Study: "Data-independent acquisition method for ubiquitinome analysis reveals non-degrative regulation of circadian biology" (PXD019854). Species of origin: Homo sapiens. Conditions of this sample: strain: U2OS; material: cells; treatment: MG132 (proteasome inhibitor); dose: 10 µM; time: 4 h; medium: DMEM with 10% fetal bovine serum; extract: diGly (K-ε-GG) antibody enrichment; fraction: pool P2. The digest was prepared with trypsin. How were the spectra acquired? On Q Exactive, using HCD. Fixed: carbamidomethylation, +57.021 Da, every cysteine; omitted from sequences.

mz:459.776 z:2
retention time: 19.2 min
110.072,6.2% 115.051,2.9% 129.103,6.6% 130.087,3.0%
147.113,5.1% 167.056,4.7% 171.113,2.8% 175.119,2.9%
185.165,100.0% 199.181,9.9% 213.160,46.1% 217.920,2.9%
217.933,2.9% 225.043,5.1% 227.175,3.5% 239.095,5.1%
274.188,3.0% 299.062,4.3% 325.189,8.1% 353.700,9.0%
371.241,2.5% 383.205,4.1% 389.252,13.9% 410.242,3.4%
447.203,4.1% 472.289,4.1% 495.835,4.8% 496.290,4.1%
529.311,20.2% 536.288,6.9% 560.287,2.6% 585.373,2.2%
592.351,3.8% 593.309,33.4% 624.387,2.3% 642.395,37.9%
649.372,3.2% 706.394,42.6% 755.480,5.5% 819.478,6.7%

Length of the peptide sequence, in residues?
It has 7 residues.

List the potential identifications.
VLLGM(ox)K(gg)K - 99%

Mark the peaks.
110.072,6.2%[unassigned] 115.051,2.9%[unassigned] 129.103,6.6%[y1-H2O] 130.087,3.0%[y1-NH3]
147.113,5.1%[y1] 167.056,4.7%[unassigned] 171.113,2.8%[int(LG)] 175.119,2.9%[unassigned]
185.165,100.0%[a2] 199.181,9.9%[int(LL-CO)] 213.160,46.1%[b2] 217.920,2.9%[unassigned]
217.933,2.9%[unassigned] 225.043,5.1%[unassigned] 227.175,3.5%[int(LL)] 239.095,5.1%[unassigned]
274.188,3.0%[unassigned] 299.062,4.3%[unassigned] 325.189,8.1%[unassigned] 353.700,9.0%[y5++]
371.241,2.5%[y2-H2O] 383.205,4.1%[unassigned] 389.252,13.9%[y2] 410.242,3.4%[y6++]
447.203,4.1%[int(GM(ox)K(gg))] 472.289,4.1%[y3-CH4SO] 495.835,4.8%[unassigned] 496.290,4.1%[unassigned]
529.311,20.2%[y4-CH4SO] 536.288,6.9%[y3] 560.287,2.6%[int(LGM(ox)K(gg))] 585.373,2.2%[unassigned]
592.351,3.8%[unassigned] 593.309,33.4%[y4] 624.387,2.3%[unassigned] 642.395,37.9%[y5-CH4SO]
649.372,3.2%[unassigned] 706.394,42.6%[y5] 755.480,5.5%[y6-CH4SO] 819.478,6.7%[y6]

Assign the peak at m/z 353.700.
Peak m/z 353.700 -> y5++: the last 5 residues (LGMKK), charge 2+.

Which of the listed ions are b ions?
b2.